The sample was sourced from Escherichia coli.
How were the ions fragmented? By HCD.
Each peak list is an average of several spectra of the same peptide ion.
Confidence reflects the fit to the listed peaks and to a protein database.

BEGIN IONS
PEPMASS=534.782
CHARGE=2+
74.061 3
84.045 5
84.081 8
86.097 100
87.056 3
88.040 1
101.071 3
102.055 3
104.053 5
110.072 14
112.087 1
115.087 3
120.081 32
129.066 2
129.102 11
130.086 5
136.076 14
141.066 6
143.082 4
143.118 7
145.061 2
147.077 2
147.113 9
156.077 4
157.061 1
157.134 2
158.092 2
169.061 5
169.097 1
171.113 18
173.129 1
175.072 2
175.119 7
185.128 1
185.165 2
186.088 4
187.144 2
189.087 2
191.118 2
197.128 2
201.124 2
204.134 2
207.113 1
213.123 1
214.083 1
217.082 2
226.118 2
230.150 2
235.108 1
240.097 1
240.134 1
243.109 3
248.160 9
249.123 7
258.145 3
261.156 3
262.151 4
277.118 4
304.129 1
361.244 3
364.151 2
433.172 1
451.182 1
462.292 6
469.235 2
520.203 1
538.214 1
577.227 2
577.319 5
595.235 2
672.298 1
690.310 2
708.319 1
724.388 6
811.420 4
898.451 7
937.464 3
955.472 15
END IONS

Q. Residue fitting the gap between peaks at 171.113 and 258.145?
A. Taking the difference yields 87.032, in agreement with serine (S), residue mass 87.032.

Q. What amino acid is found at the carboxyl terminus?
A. Lysine, symbol K.

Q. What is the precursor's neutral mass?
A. Evaluating 2 × (m/z − 1.00728) gives 1067.549 Da.

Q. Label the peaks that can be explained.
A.
y1: 147.11
y2: 248.16
y3: 361.24
y4: 462.29
y5: 577.32
y6: 724.39
y7: 811.42
y8: 898.45
y9: 955.47
b2: 171.11
b3: 258.15
b7: 708.32
y1-18: 129.10
y1-17: 130.09
y9-18: 937.46
y9-18^2: 469.24
b3-18: 240.13
b7-18: 690.31
a2: 143.12
a3: 230.15
int GS: 145.06
int SS-28: 147.08
int SS-18: 157.06
int SS: 175.07
int DT-28: 189.09
int SF-28: 207.11
int DT: 217.08
int SF: 235.11
int FDT: 364.15
int SFDT: 451.18
imm T: 74.06
imm K-17: 84.08
imm L/I: 86.10
imm D: 88.04
imm F: 120.08

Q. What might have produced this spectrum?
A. IGSSFDTITK
Match probability: 0.99

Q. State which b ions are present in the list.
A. b2, b3 and b7.

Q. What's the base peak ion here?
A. m/z 86.097 is due to imm L/I, that is, the immonium ion of leucine or isoleucine.

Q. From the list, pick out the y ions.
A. y1, y2, y3, y4, y5, y6, y7, y8 and y9.